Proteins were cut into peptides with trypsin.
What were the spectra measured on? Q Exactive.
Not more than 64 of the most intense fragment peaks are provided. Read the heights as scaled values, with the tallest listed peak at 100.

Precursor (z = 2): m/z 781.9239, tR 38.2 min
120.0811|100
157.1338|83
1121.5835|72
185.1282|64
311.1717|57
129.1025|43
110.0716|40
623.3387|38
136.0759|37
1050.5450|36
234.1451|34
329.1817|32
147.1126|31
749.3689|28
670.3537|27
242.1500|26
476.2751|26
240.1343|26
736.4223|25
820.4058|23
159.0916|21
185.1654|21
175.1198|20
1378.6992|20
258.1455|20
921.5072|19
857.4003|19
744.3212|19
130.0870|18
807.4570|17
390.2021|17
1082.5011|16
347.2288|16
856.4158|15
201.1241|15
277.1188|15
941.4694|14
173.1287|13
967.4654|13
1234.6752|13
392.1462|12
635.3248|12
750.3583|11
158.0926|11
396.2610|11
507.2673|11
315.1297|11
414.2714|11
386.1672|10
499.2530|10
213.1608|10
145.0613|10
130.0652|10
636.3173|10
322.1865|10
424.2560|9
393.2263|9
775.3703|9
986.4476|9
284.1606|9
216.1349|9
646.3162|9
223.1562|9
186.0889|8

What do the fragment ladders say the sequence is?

For the precursor at m/z 781.9239 in charge state 2+, the neutral mass is 1561.833 Da.

We read the y series from the C-terminus, starting from water plus a proton (19.018):
y1 147.1126: +128.0948 = K
y2 234.1451: +87.0325 = S
y3 347.2288: +113.0837 = L/I
y4 476.2751: +129.0463 = E
y5 623.3387: +147.0636 = F
y6 736.4223: +113.0836 = L/I
y7 807.4570: +71.0347 = A
y8 921.5072: +114.0502 = N
y9 1050.5450: +129.0378 = E
y10 1121.5835: +71.0385 = A
y11 1234.6752: +113.0917 = L/I
Between the last y ion and the whole peptide (MH+): 328.17 = a stretch of undetermined residues

Stepping through the b ions from the N-terminus, beginning from a proton (1.007):
b2 185.1282: +184.1209 = a mass that would fit A + L/I
b3 242.1500: +57.0218 = G
b4 329.1817: +87.0317 = S

Putting the steps together: {184.1209}GSLAENALFELSK. This is not a full sequence. L is written for L/I.

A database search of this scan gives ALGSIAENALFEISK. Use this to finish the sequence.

Gap 184.1209 -> AL (184.121)
Whole peptide: calculated 1561.835 Da, measured 1561.833.

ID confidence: 99%
Peak annotations: imm(F) at 120.0811, a2 at 157.1338, y10 at 1121.5835, b2 at 185.1282, b4-H2O at 311.1717, y1-H2O at 129.1025, y5 at 623.3387, y9 at 1050.5450, y2 at 234.1451, b4 at 329.1817, y1 at 147.1126, b3 at 242.1500, y4 at 476.2751, int. LGS-H2O at 240.1343, y6 at 736.4223, int. LGS at 258.1455, y8 at 921.5072, y1-NH3 at 130.0870, y7 at 807.4570, int. LFE at 390.2021, y3 at 347.2288, int. SI at 201.1241, int. FE at 277.1188, int. SI-CO at 173.1287, y11 at 1234.6752, int. NA-CO at 158.0926, int. AEN at 315.1297, int. AENA at 386.1672, int. GS at 145.0613, b5-H2O at 424.2560, y2-H2O at 216.1349, int. NA at 186.0889